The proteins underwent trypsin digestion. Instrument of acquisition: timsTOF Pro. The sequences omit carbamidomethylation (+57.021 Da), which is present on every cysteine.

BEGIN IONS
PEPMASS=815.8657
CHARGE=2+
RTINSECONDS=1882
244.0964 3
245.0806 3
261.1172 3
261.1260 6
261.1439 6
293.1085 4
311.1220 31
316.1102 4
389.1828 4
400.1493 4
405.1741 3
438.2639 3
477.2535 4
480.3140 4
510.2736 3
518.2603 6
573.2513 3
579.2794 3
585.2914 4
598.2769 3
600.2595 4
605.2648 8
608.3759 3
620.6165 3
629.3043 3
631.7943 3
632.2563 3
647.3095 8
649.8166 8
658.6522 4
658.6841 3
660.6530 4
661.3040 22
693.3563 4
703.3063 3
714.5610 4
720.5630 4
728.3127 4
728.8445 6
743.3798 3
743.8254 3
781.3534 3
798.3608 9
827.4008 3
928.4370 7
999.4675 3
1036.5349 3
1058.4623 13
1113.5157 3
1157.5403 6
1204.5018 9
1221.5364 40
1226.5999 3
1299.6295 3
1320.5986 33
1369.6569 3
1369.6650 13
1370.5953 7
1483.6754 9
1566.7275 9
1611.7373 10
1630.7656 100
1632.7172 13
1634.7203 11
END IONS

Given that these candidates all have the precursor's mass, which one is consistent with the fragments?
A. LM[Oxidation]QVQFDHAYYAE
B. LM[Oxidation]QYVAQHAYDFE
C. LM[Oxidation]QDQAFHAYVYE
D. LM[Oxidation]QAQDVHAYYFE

C; LM[Oxidation]QDQAFHAYVYE.

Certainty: 0.99
Ions assigned:
311.1220 → y2+
573.2513 → y4+
781.3534 → y6+
928.4370 → y7+
999.4675 → y8+
1370.5953 → y11+
261.1260 → b2+
389.1828 → b3+
703.3063 → b6+
1058.4623 → b9+
1221.5364 → b10+
1320.5986 → b11+
1483.6754 → b12+
293.1085 → y2-H2O+
1157.5403 → b10-CH4SO+
1204.5018 → b10-NH3+